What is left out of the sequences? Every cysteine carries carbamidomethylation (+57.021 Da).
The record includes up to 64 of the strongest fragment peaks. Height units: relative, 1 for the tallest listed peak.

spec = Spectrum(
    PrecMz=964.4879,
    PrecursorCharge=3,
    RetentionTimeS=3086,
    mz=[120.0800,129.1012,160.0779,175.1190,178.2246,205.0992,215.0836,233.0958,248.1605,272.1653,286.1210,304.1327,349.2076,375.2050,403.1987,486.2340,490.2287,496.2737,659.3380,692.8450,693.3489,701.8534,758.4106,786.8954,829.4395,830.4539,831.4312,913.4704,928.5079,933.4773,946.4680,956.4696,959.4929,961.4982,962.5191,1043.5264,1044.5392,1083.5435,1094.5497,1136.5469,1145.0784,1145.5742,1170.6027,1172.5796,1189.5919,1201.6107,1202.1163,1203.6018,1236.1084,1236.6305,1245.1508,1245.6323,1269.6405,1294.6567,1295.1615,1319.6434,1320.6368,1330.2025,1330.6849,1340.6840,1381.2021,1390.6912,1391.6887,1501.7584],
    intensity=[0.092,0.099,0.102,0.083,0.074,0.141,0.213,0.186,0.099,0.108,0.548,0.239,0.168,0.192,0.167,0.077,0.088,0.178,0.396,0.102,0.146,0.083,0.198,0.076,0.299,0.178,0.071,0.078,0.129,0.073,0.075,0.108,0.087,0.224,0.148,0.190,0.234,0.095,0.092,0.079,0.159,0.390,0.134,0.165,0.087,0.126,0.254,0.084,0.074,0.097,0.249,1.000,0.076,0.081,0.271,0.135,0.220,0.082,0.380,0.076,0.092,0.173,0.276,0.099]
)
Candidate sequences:
1. MTAVSLTTRPQESVAFEDVAVYFTTK (prob. 99%)
PTMs: none
Molecular formula: C129H203N31O42S
Calculated mass: 2890.4423 Da
Explained intensity: 64%
Cleavages seen: 19 of 25
Order not shown by the fragments: M1-T2, T8-R9, P10-S13, T25-K26
Interpreted peaks: 120.0800 is F immonium; 129.1012 is y1-H2O; 205.0992 is a2; 215.0836 is b2-H2O; 233.0958 is b2; 248.1605 is y2; 286.1210 is b3-H2O; 304.1327 is b3; 349.2076 is y3; 375.2050 is a4; 403.1987 is b4; 490.2287 is b5; 496.2737 is y4; 659.3380 is y5; 692.8450 is b13-H2O++; 693.3489 is b13-NH3++; 701.8534 is b13++; 758.4106 is y6; 786.8954 is b15++; 829.4395 is y7; 928.5079 is y8; 961.4982 is b9; 1043.5264 is y9; 1094.5497 is y19++; 1136.5469 is y20-NH3++; 1145.0784 is y20++; 1145.5742 is y20++ isotope; 1172.5796 is y10; 1189.5919 is b22-H2O++; 1201.6107 is y21++; 1202.1163 is y21++ isotope; 1236.1084 is y22-H2O++; 1236.6305 is y22-NH3++; 1245.1508 is y22++; 1294.6567 is y23++; 1319.6434 is y11; 1330.2025 is y24++; 1390.6912 is y12; 1391.6887 is y12 isotope; 1501.7584 is b14

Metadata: Conditions of this sample: run type: standard. Acquired with HCD fragmentation. Source: synthetic peptides.